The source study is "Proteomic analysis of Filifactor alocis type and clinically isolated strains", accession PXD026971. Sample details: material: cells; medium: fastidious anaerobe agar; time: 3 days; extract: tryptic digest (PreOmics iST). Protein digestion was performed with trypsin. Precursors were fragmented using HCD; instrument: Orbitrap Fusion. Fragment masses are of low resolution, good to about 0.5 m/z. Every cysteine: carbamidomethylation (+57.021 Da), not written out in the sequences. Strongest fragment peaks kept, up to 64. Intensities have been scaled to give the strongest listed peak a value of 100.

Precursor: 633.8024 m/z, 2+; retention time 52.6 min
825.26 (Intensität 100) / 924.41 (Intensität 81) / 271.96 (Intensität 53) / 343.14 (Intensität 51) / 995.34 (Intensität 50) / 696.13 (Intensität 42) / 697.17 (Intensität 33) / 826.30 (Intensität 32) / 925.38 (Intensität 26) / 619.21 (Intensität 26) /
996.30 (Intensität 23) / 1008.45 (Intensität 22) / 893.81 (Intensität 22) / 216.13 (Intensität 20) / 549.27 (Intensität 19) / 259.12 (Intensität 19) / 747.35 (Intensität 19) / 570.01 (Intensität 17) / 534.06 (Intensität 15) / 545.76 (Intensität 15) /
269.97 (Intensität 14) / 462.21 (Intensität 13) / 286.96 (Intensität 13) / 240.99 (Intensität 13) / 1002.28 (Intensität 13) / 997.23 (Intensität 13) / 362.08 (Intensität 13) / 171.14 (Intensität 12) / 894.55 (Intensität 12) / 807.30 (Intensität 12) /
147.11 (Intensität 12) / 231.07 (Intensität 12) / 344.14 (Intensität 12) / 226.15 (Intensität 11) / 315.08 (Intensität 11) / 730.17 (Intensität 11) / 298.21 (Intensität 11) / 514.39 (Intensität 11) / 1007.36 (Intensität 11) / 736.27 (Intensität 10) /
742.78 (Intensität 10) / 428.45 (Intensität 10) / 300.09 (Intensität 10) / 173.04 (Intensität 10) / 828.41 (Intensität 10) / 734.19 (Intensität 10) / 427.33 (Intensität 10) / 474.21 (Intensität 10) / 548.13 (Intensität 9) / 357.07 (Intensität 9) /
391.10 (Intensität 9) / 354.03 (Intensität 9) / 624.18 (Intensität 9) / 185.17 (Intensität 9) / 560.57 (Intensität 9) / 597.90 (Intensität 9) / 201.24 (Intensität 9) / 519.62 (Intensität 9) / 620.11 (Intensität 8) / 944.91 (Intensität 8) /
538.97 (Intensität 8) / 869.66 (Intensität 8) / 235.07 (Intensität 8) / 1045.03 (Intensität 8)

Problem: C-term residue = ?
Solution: Arginine (R).

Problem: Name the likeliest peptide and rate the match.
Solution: GDVAVEFSSAER
Reliability: 0.99
Could also be: n/a

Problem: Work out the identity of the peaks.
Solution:
b2 173.04
b3 271.96
a4 315.08
b4 343.14
y4 462.21
y5 549.27
y6 696.13
y7-H2O 807.30
y7 825.26
y7 isotope 826.30
y8 924.41
y8 isotope 925.38
y9 995.34
y9 isotope 996.30